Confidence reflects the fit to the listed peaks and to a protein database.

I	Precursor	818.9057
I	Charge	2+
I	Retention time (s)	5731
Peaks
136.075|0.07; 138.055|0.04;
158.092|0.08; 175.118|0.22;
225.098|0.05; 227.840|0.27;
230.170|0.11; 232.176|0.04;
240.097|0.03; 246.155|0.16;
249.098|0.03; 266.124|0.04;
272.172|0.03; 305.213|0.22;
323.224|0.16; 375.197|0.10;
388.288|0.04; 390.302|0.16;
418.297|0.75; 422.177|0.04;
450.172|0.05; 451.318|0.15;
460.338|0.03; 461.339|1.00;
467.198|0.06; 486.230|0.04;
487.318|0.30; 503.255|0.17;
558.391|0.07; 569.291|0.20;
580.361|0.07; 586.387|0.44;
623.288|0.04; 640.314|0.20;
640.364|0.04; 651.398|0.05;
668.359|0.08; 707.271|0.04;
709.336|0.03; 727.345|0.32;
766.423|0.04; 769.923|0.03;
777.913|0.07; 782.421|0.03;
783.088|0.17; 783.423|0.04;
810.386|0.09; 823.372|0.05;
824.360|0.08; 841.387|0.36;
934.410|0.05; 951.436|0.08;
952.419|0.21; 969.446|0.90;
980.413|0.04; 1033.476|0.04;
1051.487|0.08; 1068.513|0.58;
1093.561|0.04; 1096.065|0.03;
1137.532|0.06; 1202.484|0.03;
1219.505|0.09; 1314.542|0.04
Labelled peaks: 158.092 -> y1-NH3, 175.118 -> y1, 225.098 -> internal SH, 246.155 -> y2, 266.124 -> internal HQ, 305.213 -> cleaved tag, 375.197 -> y3, 390.302 -> a1, 418.297 -> b1, 467.198 -> internal QNSH, 486.230 -> y4-NH3, 503.255 -> y4, 569.291 -> b2, 623.288 -> y5-NH3, 640.314 -> y5, 640.364 -> a3, 668.359 -> b3, 709.336 -> y6-H2O, 727.345 -> y6, 810.386 -> parent-NH3²⁺, 823.372 -> y7-H2O, 824.360 -> y7-NH3, 841.387 -> y7, 951.436 -> y8-H2O, 952.419 -> y8-NH3, 969.446 -> y8, 1051.487 -> y9-NH3, 1068.513 -> y9, 1202.484 -> y10-NH3, 1219.505 -> y10
Sequence: (tmtpro)-LC(triox)VQNSHQEAR
Confidence: good
Mods: a TMTpro tag on the N-terminus and trioxidation on C2; Monoisotopic mass: 1635.7960 Da; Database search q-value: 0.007; Source protein: Cleavage stimulation factor subunit 2 tau variant (CSTF2T, Q9H0L4); Taxon: Homo sapiens; Precursor neutral mass: 1635.797 Da

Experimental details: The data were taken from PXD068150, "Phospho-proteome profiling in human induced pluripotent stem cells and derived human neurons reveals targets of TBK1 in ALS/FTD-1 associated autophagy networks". Material from Homo sapiens was analysed. The study identifies TBK1 phosphorylation targets linked to ALS/FTD by comparing isogenic induced pluripotent stem cell lines with different TBK1 genotypes, both as proliferating stem cells and as induced excitatory neurons. Samples were multiplexed with TMTpro 18-plex labels and analysed by phosphoproteomics normalised to protein abundance. Experimental condition: method: TMTpro 18-plex, Orbitrap HCD MS2. Digestion protease: trypsin. Fragmented using HCD.